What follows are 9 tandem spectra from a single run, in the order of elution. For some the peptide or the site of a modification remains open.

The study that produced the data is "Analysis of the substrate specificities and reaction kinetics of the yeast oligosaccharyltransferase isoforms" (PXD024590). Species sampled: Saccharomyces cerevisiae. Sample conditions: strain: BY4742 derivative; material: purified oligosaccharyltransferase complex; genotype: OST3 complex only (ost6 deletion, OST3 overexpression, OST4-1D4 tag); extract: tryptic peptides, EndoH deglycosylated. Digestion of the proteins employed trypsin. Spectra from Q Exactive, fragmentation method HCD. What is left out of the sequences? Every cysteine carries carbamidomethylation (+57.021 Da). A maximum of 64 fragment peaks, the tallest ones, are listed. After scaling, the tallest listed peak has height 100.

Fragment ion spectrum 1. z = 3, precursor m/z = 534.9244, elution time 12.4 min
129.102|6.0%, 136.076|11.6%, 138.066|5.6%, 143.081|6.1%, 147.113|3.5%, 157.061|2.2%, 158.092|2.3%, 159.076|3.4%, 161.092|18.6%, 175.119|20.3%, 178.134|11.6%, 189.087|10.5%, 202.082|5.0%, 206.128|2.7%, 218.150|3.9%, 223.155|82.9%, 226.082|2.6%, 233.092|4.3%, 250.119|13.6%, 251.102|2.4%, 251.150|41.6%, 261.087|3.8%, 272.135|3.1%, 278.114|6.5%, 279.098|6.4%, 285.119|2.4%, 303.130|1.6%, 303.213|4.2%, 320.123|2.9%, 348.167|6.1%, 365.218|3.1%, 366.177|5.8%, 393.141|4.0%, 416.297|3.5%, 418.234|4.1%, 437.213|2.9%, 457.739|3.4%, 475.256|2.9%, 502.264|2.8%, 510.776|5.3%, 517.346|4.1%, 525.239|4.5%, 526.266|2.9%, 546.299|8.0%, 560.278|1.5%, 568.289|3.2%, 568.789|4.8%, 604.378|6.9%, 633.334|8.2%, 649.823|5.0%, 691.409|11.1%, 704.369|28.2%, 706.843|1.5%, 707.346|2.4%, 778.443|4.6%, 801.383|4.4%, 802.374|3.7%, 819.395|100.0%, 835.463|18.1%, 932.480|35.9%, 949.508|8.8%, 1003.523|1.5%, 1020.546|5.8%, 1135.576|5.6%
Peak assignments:
  932.480 y9-NH3
  175.119 y1
  161.092 a2
  835.463 y8
  136.076 imm Y
  691.409 y6
  189.087 b2
  949.508 y9
  604.378 y5
  1020.546 y10
  1135.576 y11
  510.776 y10²⁺
  649.823 y12²⁺
  568.789 y11²⁺ 13C
  778.443 y7
  303.213 y2
  517.346 y4
  418.234 y8²⁺
  393.141 internal NYD
  416.297 y3
  568.289 y11²⁺
  475.256 y9²⁺
  502.264 y10-NH3²⁺
  707.346 y13²⁺ 13C
  285.119 b3-H2O
  158.092 y1-NH3
  303.130 b3
  1003.523 y10-NH3
  706.843 y13²⁺
Best hit: TSNYDANGSSSTIKR isolated at M+2
Certainty: 99%
Lower-ranked matches: none in contention

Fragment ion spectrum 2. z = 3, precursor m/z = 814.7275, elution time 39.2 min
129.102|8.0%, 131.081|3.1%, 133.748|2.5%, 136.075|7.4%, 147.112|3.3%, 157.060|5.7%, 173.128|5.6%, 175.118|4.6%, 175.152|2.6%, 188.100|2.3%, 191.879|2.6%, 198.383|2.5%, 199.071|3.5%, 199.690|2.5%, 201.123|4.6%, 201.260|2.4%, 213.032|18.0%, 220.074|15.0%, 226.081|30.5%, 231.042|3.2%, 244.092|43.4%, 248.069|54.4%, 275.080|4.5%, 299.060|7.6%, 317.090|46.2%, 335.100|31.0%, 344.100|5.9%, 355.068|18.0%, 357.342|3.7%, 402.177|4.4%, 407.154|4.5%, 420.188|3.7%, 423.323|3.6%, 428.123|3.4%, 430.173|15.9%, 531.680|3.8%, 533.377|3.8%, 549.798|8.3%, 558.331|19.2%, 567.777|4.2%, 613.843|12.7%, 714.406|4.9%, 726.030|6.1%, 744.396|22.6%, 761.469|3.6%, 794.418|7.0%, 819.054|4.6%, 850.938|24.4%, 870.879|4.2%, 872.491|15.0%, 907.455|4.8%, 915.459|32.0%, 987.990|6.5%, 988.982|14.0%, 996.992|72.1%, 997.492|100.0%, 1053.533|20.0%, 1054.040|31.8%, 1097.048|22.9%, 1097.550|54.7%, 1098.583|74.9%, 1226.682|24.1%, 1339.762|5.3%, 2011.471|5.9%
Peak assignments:
  997.492 y17²⁺ 13C
  1098.583 y10
  996.992 y17²⁺
  1097.550 y19²⁺ 13C
  248.069 b2
  317.090 b3-H2O
  244.092 internal EN
  915.459 y16²⁺
  1054.040 y18²⁺ 13C
  335.100 b3
  226.081 internal EN-H2O
  850.938 y15²⁺
  1226.682 y11
  1097.048 y19²⁺
  744.396 y7
  1053.533 y18²⁺
  558.331 y5
  430.173 b4-H2O
  872.491 y8
  220.074 a2
  613.843 y11²⁺
  549.798 y10²⁺
  136.075 imm Y
  987.990 y17-H2O²⁺
  173.128 internal SI-CO
  1339.762 y12
  175.118 y1
  201.123 internal SI
  275.080 internal NC
  407.154 internal YEN
Best hit: SCSIYENCSIKPEKGEGINVR isolated at M+2
Certainty: 99%
Lower-ranked matches: none in contention

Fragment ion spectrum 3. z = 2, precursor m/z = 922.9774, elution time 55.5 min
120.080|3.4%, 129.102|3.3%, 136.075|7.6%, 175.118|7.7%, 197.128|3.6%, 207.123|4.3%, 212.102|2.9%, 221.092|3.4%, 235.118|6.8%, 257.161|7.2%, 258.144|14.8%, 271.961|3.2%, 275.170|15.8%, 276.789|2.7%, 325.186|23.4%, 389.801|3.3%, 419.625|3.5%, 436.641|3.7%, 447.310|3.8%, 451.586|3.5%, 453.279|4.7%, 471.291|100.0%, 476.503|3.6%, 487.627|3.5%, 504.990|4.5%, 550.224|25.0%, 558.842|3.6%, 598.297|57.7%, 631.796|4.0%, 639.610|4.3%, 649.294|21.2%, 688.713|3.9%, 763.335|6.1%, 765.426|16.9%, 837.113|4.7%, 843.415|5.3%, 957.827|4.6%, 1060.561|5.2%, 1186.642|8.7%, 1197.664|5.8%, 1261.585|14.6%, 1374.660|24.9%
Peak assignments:
  471.291 y4
  550.224 b5
  1374.660 b13
  325.186 internal PNL
  649.294 b6
  765.426 y14²⁺
  275.170 y2
  258.144 y2-NH3
  1261.585 b12
  257.161 y2-H2O
  235.118 internal PH
  763.335 b7
  453.279 y4-H2O
  207.123 internal PH-CO
  197.128 internal PV
  129.102 y1-H2O
  212.102 internal PN
Best hit: (fo)-SAEPHVNSSPNLIPVQK
Certainty: 35%
Lower-ranked matches: none in contention

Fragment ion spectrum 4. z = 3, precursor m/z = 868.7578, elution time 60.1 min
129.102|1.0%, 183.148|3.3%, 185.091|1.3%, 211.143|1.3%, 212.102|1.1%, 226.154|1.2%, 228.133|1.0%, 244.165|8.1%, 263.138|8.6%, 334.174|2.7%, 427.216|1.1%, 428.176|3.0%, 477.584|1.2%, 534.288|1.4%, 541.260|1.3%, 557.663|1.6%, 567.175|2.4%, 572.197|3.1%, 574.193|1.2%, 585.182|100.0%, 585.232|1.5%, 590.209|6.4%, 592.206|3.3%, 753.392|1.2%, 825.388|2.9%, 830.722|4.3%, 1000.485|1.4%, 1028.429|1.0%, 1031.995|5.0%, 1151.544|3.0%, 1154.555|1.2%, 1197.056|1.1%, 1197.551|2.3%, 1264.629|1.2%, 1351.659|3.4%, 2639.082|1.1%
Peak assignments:
  244.165 y2
  1031.995 y18²⁺
  830.722 y22³⁺
  1351.659 y12
  183.148 a2
  1151.544 y10
  1197.551 y21²⁺ 13C
  211.143 b2
  541.260 b5
  226.154 y2-H2O
  753.392 y6
  1264.629 y11
  1197.056 y21²⁺
  427.216 b4
  129.102 y1-H2O
Best hit: LPSENPNYLSHSLSSSHSFFQPK isolated at M+1
Certainty: 90%
Lower-ranked matches: none in contention

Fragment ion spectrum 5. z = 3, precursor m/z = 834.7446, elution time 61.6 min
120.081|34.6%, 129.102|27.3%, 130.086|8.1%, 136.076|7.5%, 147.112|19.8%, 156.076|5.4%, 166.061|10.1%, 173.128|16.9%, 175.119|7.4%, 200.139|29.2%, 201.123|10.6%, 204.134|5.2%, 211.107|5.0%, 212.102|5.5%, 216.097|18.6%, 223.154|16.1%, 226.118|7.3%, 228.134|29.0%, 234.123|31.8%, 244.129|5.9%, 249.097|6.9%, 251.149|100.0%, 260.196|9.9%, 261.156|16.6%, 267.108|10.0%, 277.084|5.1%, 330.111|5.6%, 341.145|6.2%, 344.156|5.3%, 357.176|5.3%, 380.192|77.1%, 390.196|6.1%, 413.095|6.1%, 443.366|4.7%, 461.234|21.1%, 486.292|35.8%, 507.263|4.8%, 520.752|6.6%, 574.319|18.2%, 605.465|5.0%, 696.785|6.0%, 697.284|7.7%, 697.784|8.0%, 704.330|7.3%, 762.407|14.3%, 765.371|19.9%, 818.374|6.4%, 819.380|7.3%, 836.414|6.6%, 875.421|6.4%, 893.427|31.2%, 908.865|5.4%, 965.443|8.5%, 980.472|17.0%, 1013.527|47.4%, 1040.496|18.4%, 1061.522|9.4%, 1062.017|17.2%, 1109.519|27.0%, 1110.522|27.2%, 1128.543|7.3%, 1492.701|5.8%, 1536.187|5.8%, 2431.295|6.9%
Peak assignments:
  251.149 b2
  380.192 b3
  1013.527 y9
  120.081 imm F
  129.102 y1-H2O
  1110.522 y10-H2O
  461.234 y4
  147.112 y1
  574.319 y5
  1062.017 y18²⁺ 13C
  261.156 y2
  223.154 a2
  267.108 internal HE
  1061.522 y18²⁺
  130.086 y1-NH3
  136.076 imm Y
  1128.543 y10
  249.097 internal HE-H2O
  341.145 internal PNE
  390.196 y3
  244.129 y2-NH3
  212.102 internal PN
  507.263 y9²⁺
Best hit: LHEPLYEKDTFDPNEVLAENK isolated at M+1
Certainty: 90%
Lower-ranked matches: none in contention

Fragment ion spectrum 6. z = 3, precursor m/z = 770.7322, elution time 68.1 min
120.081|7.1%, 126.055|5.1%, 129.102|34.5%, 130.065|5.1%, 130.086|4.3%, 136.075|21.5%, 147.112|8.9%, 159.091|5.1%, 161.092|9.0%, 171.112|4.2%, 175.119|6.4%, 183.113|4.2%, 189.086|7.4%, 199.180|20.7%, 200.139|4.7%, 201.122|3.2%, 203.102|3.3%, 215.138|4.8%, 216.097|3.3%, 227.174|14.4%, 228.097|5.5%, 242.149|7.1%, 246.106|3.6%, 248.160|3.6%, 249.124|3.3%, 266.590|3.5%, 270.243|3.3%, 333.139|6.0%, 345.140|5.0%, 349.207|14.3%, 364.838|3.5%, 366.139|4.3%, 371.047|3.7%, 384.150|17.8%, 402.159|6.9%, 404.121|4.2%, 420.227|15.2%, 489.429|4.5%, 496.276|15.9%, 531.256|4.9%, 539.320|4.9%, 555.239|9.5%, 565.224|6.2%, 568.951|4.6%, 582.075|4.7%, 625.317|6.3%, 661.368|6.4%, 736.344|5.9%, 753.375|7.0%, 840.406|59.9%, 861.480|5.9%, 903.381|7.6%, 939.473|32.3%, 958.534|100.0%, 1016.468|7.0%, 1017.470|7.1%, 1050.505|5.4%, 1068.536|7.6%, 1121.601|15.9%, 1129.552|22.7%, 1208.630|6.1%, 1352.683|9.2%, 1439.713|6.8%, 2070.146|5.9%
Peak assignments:
  840.406 y7
  129.102 y1-H2O
  939.473 y8
  1129.552 b9
  199.180 a2
  496.276 y4
  227.174 b2
  349.207 y3
  1352.683 b11-H2O
  147.112 y1
  1017.470 b8 13C
  120.081 imm F
  1016.468 b8
  753.375 y6
  625.317 y5
  736.344 y6-NH3
  1050.505 y9-NH3
  345.140 internal SQE
  531.256 internal IKEC
  130.086 y1-NH3
  404.121 internal ECN
  248.160 y2
Best hit: IIKECNEELLQVSQEFTTK isolated at M+1
Certainty: 99%
Lower-ranked matches: none in contention

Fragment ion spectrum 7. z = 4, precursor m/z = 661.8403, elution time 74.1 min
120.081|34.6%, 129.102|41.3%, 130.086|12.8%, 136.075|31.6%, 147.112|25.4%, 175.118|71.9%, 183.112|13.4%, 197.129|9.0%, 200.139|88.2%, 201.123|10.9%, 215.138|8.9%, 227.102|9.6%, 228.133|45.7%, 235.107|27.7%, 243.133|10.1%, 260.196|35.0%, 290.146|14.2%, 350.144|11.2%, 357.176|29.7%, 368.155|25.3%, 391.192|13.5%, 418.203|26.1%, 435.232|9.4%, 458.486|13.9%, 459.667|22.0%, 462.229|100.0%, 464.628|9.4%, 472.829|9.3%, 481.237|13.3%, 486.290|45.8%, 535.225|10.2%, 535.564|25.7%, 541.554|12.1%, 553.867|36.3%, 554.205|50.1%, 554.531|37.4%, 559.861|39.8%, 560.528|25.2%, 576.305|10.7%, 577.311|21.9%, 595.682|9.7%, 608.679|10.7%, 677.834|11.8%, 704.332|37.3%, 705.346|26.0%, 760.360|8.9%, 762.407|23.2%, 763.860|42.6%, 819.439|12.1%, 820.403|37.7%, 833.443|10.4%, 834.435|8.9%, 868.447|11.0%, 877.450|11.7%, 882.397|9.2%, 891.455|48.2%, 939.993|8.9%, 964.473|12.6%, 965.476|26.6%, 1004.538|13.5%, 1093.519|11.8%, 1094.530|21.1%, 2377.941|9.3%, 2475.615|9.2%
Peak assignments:
  891.455 b8
  763.860 y13²⁺
  129.102 y1-H2O
  820.403 y14²⁺
  260.196 y2
  120.081 imm F
  147.112 y1
  368.155 b3
  762.407 b7
  1004.538 b9
  481.237 b4
  130.086 y1-NH3
  677.834 y11²⁺
  350.144 b3-H2O
  882.397 y7
Best hit: ETHIPLAEILGDTKDKDAFCELK isolated at M+1
Certainty: 90%
Lower-ranked matches: none in contention

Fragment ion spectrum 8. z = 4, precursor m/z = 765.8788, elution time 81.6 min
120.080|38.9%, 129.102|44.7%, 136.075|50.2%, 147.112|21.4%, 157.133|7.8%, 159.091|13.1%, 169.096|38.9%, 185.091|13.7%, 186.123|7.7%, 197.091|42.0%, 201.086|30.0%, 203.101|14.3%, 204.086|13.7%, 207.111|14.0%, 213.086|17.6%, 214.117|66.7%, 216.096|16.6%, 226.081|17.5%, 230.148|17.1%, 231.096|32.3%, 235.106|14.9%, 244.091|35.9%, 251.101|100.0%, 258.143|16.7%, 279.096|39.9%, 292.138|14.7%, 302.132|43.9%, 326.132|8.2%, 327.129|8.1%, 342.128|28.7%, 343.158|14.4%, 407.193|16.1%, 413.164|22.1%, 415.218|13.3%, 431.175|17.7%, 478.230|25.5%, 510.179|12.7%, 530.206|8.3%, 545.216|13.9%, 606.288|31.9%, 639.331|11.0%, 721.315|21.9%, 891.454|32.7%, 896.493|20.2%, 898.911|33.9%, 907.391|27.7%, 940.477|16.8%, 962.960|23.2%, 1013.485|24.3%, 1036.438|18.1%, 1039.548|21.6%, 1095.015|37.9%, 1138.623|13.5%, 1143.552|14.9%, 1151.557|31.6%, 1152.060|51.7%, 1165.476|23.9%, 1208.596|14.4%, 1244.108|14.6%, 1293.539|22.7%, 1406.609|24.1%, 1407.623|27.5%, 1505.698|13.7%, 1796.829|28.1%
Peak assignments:
  214.117 b2
  1152.060 y19²⁺ 13C
  136.075 imm Y
  129.102 y1-H2O
  302.132 internal TEA
  197.091 b2-NH3
  1095.015 y18²⁺
  244.091 internal NE
  898.911 y15²⁺
  231.096 internal ET
  606.288 y5
  1151.557 y19²⁺
  201.086 internal EA
  1796.829 y15
  907.391 y7
  1407.623 y11 13C
  478.230 y4
  1013.485 y17²⁺
  1406.609 y11
  1165.476 y9
  962.960 y16²⁺
  1293.539 y10
  721.315 y6
  147.112 y1
  1036.438 y8
  431.175 internal ETEA
  213.086 internal ET-H2O
  226.081 internal NE-H2O
  230.148 internal TK
  258.143 y2-H2O
  216.096 internal NE-CO
  407.193 y3
  292.138 internal PGH
  343.158 b3
  203.101 internal ET-CO
  1505.698 y12
  415.218 internal TEAI
  159.091 imm W
  326.132 b3-NH3
  186.123 a2
Best hit: VNETEAILYTKPGHVLQEEWDQAMEK isolated at M+2
Certainty: 99%
Lower-ranked matches: none in contention

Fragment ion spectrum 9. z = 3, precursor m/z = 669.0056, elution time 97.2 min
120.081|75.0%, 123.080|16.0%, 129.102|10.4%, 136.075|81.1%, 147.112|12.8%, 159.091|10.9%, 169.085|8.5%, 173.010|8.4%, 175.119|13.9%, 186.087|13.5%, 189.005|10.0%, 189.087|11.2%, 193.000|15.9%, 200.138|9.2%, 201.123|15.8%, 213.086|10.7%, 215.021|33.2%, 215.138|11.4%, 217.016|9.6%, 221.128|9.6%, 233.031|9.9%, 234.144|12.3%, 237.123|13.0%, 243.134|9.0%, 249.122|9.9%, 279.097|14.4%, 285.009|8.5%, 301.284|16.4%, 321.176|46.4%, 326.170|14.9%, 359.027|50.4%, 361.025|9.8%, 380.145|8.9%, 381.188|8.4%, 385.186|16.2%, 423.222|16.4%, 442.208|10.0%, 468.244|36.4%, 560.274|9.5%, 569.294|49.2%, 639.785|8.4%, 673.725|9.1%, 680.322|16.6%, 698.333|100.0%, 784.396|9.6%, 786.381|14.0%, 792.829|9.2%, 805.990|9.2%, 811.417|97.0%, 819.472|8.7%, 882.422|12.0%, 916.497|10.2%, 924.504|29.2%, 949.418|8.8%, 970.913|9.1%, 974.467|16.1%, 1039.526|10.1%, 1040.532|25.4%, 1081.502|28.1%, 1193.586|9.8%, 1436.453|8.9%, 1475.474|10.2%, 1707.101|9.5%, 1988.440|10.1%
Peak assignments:
  698.333 y6
  811.417 y7
  136.075 imm Y
  120.081 imm F
  569.294 y5
  321.176 y3
  468.244 y4
  924.504 y8
  1040.532 y9 13C
  680.322 y6-H2O
  279.097 internal YD
  186.087 b2
  147.112 y1
  234.144 y2
  215.138 internal TL
  129.102 y1-H2O
  1039.526 y9
  249.122 internal FT
  1193.586 b11
  221.128 internal FT-CO
  784.396 b8-H2O
  243.134 internal IE
  380.145 internal TYD
Best hit: GQGPFTLTYDIIETFSSK isolated at M+1
Certainty: 99%
Lower-ranked matches: none in contention